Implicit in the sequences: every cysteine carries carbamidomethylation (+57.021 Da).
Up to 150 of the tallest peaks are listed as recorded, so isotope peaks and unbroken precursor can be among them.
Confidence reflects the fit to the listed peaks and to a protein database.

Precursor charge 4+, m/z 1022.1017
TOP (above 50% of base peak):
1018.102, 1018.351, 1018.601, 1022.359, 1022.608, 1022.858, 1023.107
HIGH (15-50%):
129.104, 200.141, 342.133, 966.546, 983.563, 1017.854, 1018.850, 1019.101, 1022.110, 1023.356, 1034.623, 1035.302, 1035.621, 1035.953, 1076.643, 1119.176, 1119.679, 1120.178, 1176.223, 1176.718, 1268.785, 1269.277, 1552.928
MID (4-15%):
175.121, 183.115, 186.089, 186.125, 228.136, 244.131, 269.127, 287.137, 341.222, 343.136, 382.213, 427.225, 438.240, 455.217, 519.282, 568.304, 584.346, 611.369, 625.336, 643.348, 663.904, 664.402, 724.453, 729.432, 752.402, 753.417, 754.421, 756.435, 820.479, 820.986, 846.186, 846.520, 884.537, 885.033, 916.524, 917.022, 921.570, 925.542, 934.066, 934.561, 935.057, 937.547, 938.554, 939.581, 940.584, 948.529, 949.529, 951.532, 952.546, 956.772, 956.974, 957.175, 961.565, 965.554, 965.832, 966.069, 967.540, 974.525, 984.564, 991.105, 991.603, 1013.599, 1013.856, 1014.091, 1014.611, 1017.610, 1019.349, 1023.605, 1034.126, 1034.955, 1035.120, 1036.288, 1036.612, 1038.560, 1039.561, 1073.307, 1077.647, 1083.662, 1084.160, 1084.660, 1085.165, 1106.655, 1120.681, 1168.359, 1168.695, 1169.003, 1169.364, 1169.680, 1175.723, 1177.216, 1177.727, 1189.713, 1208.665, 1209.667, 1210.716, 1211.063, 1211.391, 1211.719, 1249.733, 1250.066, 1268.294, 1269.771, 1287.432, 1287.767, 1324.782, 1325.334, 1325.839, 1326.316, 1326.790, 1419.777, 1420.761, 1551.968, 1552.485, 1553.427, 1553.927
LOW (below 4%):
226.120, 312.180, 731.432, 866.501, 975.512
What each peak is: parent^4+2i (1022.608) | parent-NH3^4+2i (1018.351) | parent^4+3i (1022.858) | parent-NH3^4+3i (1018.601) | parent-NH3^4+i (1018.102) | parent^4+i (1022.359) | parent-NH3^4 (1017.854) | y20^2+i (1119.679) | y21^2+i (1176.223) | internal PED (342.133) | y23^2+i (1268.785) | y20^2+2i (1120.178) | parent^4 (1022.110) | y20^2 (1119.176) | y21^2+2i (1176.718) | b9 (983.563) | y9 (1076.643) | y23^2+2i (1269.277) | a2 (200.141) | b9-NH3 (966.546) | y18^2+i (1034.623) | y21^2 (1175.723) | b2 (228.136) | y19^2+i (1084.160) | y23^2 (1268.294) | y19^2+2i (1084.660) | y9+i (1077.647) | b9-H2O (965.554) | internal IPED (455.217) | internal GQT (287.137) | y20^2+3i (1120.681) | y18^2 (1034.126) | y8 (939.581) | b9+i (984.564) | y1 (175.121) | parent-H2O^4 (1017.610) | internal GQT-H2O (269.127) | y23^2+3i (1269.771) | y16^2+i (934.561) | y8+i (940.584) | y19^2 (1083.662) | b8-NH3^2 (427.225) | y11^2 (663.904) | internal PEDIL (568.304) | y11 (1326.790) | y6 (724.453) | y15^2+i (885.033) | b3 (341.222) | y14^2 (820.479) | y5 (611.369) | y15^2 (884.537) | y21^2+3i (1177.216) | y10 (1189.713) | y19^2+3i (1085.165) | y16^2+2i (935.057) | internal PED+i (343.136) | y14^2+i (820.986) | b4-H2O (438.240) | y18^2+2i (1035.120) | y16^2 (934.066) | b17-NH3^2 (916.524) | y33^3 (1210.716) | b13-H2O (1419.777) | b7-NH3 (752.402) | b13-NH3 (1420.761) | b5 (584.346) | y8-H2O (921.570) | y11^2+i (664.402) | b17-NH3^2+i (917.022) | y2 (312.180)
Peptide candidates:
1. QVIDKGQTIPEDILGKIAVSIVKALEHLHSKLSVIHR	99%
Modifications: none
Formula: C184H314N52O52
Monoisotopic mass: 4084.3525 Da
Matched intensity: 62%
Bond coverage: 21 of 36
Organism: Homo sapiens

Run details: Sample species: Homo sapiens. Proteins were proteolysed with trypsin. Acquired with HCD fragmentation.